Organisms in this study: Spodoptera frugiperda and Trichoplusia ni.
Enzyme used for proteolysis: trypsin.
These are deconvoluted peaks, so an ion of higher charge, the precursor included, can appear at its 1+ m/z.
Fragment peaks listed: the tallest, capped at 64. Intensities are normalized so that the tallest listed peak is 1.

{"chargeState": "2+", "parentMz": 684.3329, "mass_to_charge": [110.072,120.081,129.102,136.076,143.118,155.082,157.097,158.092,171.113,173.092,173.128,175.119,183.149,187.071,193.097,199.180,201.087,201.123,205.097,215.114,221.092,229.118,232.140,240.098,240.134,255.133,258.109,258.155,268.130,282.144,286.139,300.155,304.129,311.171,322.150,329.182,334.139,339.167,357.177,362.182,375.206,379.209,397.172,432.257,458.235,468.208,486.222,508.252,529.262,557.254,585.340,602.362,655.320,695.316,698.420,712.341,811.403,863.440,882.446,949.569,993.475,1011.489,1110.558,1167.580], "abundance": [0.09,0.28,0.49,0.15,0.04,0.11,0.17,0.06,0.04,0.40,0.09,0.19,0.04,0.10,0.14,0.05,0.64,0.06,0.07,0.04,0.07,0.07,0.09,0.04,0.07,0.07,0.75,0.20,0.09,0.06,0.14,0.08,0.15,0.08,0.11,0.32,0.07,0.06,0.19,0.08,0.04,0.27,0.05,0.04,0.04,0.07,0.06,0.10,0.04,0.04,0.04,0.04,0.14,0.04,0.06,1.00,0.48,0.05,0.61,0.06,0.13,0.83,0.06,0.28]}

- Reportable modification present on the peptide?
  No, nothing to report.

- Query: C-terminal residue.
  Arginine (R).

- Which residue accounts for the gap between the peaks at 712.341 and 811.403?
  The distance between the peaks is 99.062, which fits the residue mass of valine (V), 99.068.

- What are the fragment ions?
  175.119 [y1 +R] | 232.140 [y2 +G] | 379.209 [y3 +F] | 508.252 [y4 +E] | 655.320 [y5 +F] | 712.341 [y6 +G] | 811.403 [y7 +V] | 882.446 [y8 +A] | 1011.489 [y9 +E] | 1110.558 [y10 +V] | 1167.580 [y11 +G] | 201.087 [b2 +AE] | 258.109 [b3 +G] | 357.177 [b4 +V] | 486.222 [b5 +E] | 557.254 [b6 +A] | 158.092 [y1-NH3] | 215.114 [y2-NH3] | 362.182 [y3-NH3] | 695.316 [y6-NH3] | 993.475 [y9-H2O] | 240.098 [b3-H2O] | 339.167 [b4-H2O] | 468.208 [b5-H2O] | 173.092 [a2] | 329.182 [a4] | 529.262 [a6] | 129.102 [int GV-CO] | 143.118 [int AV-CO] | 157.097 [int GV] | 171.113 [int AV] | 187.071 [int EG] | 201.123 [int VE-CO] | 205.097 [int GF] | 229.118 [int VE] | 268.130 [int EGV-H2O] | 282.144 [int VEA-H2O] | 286.139 [int EGV] | 300.155 [int VEA] | 334.139 [int GFE] | 375.206 [int AVGF] | 120.081 [imm. F]

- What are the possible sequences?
  AEGVEAVGFEFGR (confidence 99%)

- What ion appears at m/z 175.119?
  m/z 175.119 is due to y1, that is, the last residue (R), charge 1+.

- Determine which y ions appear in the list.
  y1, y2, y3, y4, y5, y6, y7, y8, y9, y10 and y11.

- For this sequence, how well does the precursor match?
  m/z (calc) = 684.3331; error = -0.4 ppm.

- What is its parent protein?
  Uncharacterized protein LOC118276972 (LOC118276972, A0A9R0EQR7, Spodoptera frugiperda), residues 1132 to 1144.